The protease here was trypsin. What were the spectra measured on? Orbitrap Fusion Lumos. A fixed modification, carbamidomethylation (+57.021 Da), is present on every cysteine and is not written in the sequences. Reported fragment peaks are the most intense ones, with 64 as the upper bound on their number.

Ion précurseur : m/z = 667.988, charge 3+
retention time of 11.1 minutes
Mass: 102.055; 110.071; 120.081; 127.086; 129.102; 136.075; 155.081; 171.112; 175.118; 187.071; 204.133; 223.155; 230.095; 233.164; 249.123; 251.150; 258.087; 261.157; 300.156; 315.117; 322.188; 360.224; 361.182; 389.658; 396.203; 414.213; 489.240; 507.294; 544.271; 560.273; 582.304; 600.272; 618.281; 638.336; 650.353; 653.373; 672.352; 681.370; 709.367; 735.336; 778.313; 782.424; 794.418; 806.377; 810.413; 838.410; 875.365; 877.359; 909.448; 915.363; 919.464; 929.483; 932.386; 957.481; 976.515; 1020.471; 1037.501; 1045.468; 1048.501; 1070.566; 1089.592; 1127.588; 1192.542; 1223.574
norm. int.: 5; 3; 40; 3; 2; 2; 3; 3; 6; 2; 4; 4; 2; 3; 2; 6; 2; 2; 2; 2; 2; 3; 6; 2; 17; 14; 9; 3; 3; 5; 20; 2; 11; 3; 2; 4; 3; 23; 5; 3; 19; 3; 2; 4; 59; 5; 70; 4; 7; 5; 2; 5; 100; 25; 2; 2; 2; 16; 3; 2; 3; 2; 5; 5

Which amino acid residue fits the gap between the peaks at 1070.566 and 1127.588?
Observed 57.022, residue mass 57.021, matched to glycine (G).

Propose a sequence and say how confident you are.
HIYPAVEFLGPCEQGER, 99%

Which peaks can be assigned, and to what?
175.118 -> y1 +R, 361.182 -> y3 +GE, 489.240 -> y4 +Q, 618.281 -> y5 +E, 778.313 -> y6 +C, 389.658 -> y6++, 875.365 -> y7 +P, 932.386 -> y8 +G, 1045.468 -> y9 +L, 1192.542 -> y10 +F, 251.150 -> b2 +HI, 414.213 -> b3 +Y, 582.304 -> b5 +PA, 681.370 -> b6 +V, 810.413 -> b7 +E, 957.481 -> b8 +F, 1070.566 -> b9 +L, 1127.588 -> b10 +G, 600.272 -> y5-H2O, 915.363 -> y8-NH3, 396.203 -> b3-H2O, 223.155 -> a2, 653.373 -> a6, 929.483 -> a8, 127.086 -> int(GP-CO), 155.081 -> int(GP), 187.071 -> int(GE), 233.164 -> int(FL-CO), 261.157 -> int(FL), 544.271 -> int(PAVEF), 102.055 -> imm(E), 110.071 -> imm(H), 120.081 -> imm(F), 136.075 -> imm(Y)
Likely interfering peptide: IGEQAEAMFGVGK, charge 2, m/z 668.83; its peaks: 171.112 -> b2, 204.133 -> y2, 300.156 -> b3, 360.224 -> y4, 507.294 -> y5, 638.336 -> y6, 709.367 -> y7, 838.410 -> y8, 909.448 -> y9, 1037.501 -> y10, 1223.574 -> y12